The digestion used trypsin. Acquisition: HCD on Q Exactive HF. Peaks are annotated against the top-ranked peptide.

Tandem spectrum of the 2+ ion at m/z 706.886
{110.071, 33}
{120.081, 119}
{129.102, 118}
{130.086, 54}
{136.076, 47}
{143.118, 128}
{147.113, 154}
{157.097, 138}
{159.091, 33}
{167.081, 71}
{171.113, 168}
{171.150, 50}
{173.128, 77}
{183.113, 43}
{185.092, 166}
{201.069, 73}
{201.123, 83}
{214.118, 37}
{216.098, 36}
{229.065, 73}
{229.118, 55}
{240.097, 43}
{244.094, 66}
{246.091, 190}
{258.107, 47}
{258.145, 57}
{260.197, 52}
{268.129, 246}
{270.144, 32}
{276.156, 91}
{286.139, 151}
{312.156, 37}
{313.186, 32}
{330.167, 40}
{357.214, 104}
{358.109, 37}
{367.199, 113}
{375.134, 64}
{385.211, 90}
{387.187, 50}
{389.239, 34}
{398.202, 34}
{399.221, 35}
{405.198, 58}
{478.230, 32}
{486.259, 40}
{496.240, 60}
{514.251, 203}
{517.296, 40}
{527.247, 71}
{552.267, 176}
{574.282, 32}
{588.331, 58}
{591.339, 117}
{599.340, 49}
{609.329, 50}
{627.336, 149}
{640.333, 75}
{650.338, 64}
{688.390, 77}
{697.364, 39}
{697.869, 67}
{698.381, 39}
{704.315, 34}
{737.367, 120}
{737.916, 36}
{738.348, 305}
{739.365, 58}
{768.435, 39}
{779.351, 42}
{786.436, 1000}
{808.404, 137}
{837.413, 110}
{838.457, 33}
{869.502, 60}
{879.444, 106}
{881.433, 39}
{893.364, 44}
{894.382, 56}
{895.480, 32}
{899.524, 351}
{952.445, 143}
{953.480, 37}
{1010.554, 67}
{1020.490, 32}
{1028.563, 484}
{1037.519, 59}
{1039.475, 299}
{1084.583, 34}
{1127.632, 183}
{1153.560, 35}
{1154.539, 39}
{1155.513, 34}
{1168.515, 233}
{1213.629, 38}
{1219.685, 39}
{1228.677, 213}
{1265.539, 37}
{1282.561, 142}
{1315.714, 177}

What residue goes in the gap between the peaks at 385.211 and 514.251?
Difference 129.040, in line with glutamate (E) (residue mass 129.043).

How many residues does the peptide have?
13 residues.

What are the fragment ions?
129.102 -> y1-H2O | 130.086 -> y1-NH3 | 147.113 -> y1 | 157.097 -> a2 | 167.081 -> b2-H2O | 173.128 -> TV-CO internal | 183.113 -> TV-H2O internal | 185.092 -> b2 | 201.123 -> TV internal | 229.118 -> VE internal | 240.097 -> QE-H2O internal | 258.107 -> QE internal | 258.145 -> a3 | 260.197 -> y2 | 268.129 -> b3-H2O | 270.144 -> PTA internal | 286.139 -> b3 | 312.156 -> TVE-H2O internal | 330.167 -> TVE internal | 357.214 -> a4 | 367.199 -> b4-H2O | 385.211 -> b4 | 389.239 -> y3 | 398.202 -> PTAQ internal | 486.259 -> a5 | 496.240 -> b5-H2O | 514.251 -> b5 | 517.296 -> y4 | 527.247 -> PTAQE internal | 588.331 -> y5 | 599.340 -> a6 | 609.329 -> b6-H2O | 627.336 -> b6 | 640.333 -> PTAQEL internal | 786.436 -> y7 | 899.524 -> y8 | 1010.554 -> y9-H2O | 1028.563 -> y9 | 1127.632 -> y10 | 1228.677 -> y11 | 1315.714 -> y12

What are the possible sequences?
  PSTVELPTAQELK 99%
Apparently also in the isolation window: MNESDVWFEEK, charge 2, m/z 707.30; its peaks: 246.091 -> b2 | 276.156 -> y2 | 375.134 -> b3 | 405.198 -> y3 | 552.267 -> y4 | 738.348 -> y5 | 837.413 -> y6 | 952.445 -> y7 | 1039.475 -> y8 | 1168.515 -> y9 | 1282.561 -> y10